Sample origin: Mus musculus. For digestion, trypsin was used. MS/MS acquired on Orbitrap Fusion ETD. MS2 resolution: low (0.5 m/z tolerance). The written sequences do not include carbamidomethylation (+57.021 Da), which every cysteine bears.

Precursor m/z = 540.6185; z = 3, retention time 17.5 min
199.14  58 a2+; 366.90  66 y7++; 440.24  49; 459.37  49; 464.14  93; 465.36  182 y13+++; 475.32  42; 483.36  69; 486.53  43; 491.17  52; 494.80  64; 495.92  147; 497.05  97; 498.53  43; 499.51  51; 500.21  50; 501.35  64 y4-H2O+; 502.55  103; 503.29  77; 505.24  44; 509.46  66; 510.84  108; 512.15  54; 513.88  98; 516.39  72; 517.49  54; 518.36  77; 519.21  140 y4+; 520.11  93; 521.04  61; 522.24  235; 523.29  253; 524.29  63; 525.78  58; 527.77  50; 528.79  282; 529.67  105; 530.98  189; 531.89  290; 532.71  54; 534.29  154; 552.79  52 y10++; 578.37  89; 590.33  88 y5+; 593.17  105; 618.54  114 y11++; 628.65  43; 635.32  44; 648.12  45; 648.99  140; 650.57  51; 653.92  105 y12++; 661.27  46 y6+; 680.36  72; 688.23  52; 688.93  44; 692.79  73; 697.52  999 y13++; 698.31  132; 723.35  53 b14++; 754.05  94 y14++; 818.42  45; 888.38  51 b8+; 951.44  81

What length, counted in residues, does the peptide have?
Peptide length = 15 residues.

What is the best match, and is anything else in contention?
LLSAMKEDAAASKER
Estimated probability: 0.99

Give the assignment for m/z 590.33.
mz=590.33; ion=y5+; description=the last 5 residues (ASKER), charge 1+

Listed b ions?
b8 and b14.